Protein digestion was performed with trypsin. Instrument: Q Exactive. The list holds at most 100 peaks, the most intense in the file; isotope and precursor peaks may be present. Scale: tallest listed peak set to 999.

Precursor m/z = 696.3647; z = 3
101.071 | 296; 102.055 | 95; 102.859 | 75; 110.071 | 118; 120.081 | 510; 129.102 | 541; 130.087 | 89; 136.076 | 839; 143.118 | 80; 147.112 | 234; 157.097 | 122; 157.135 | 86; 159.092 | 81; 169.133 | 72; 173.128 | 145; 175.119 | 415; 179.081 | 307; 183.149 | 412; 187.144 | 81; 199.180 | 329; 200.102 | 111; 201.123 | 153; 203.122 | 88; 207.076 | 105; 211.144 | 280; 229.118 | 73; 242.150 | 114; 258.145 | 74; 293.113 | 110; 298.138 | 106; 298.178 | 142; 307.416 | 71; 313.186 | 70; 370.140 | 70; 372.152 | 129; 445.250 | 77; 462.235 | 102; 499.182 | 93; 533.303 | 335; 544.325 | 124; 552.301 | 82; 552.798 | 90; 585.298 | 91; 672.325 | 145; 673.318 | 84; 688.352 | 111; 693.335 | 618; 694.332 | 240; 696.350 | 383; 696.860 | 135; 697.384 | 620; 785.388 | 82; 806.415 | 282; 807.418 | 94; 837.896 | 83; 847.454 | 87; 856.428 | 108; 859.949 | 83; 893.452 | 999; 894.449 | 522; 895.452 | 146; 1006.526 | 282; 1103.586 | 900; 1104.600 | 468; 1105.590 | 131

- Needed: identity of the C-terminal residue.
  Arginine (R).

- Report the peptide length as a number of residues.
  Length: 19 residues.

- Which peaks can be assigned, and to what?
  175.119 [y1+ +R]; 533.303 [y5+]; 693.335 [y6+ +C[Carbamidomethyl]]; 806.415 [y7+ +L]; 893.452 [y8+ +S]; 1006.526 [y9+ +L]; 1103.586 [y10+ +P]; 552.301 [y10++]; 585.298 [b5+]; 672.325 [b6+ +S]; 785.388 [b7+ +L]; 856.428 [b8+ +A]; 199.180 [a2+]; 173.128 [int. SL-CO]; 183.149 [int. PL-CO]; 200.102 [int. AQ]; 201.123 [int. SL]; 211.144 [int. PL]; 242.150 [int. IQ]; 298.178 [int. PLS]; 313.186 [int. LAQ]; 101.071 [Q immonium]; 552.798 [y10++ 13C]; 694.332 [y6+ 13C]; 807.418 [y7+ 13C]; 894.449 [y8+ 13C]; 895.452 [y8+ 13C2]

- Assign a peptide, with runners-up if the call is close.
  IIQDDSLAQPLSLC[Carbamidomethyl]GSTLR
Chance of being right: 99%

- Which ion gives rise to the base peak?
  m/z 893.452 represents y8+, namely the last 8 residues (SLCGSTLR), charge 1+.

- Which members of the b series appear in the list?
  b5, b6, b7 and b8.

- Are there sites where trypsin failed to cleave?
  There are none.

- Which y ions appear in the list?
  y1, y5, y6, y7, y8, y9 and y10.